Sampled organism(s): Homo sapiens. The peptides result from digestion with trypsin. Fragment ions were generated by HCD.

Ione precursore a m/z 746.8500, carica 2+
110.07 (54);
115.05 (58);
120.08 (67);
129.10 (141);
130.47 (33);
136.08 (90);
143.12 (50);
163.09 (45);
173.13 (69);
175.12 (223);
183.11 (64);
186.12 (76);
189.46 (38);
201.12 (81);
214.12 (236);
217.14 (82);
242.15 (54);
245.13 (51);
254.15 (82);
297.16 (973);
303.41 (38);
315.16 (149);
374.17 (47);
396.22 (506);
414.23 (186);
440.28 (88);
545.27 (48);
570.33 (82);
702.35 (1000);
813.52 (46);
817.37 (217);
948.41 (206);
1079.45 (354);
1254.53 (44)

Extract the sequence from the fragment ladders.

At charge 2+, a precursor m/z of 746.8500 gives a neutral mass of 1491.685 Da.

y series read C-terminus first; origin at water plus a proton (19.018):
y1 175.12: +156.10 = R
y? 702.35: +527.23 = an unread stretch
y? 817.37: +115.02 = D
y? 948.41: +131.04 = M
y? 1079.45: +131.04 = M
Delta mass, final y ion to intact peptide (MH+): 413.24 = an unread stretch

Reading from the N-terminal end, the b series starts at a proton (1.007):
b? 115.05: +114.04 = perhaps N, or G + G
b? 214.12: +99.07 = V
b? 315.16: +101.04 = T
b? 414.23: +99.07 = V
b? 545.27: +131.04 = M

These singly charged ions give only part of the sequence: [114.04 Da]VTVMMD[527.23 Da]R.

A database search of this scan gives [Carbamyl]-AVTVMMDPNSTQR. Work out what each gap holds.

The gap of 114.04 is [Carbamyl]-A, calculated 114.043.
The gap of 527.23 is PNSTQ, calculated 527.234.
Whole peptide: calculated 1491.681 Da, measured 1491.685.

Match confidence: confident, 99%
Fragment annotation:
175.12,y1
702.35,y6
817.37,y7
948.41,y8
1079.45,y9
115.05,b1
214.12,b2
315.16,b3
414.23,b4
545.27,b5
297.16,b3-H2O
396.22,b4-H2O
186.12,a2
173.13,internal VT-CO
183.11,internal VT-H2O
201.12,internal VT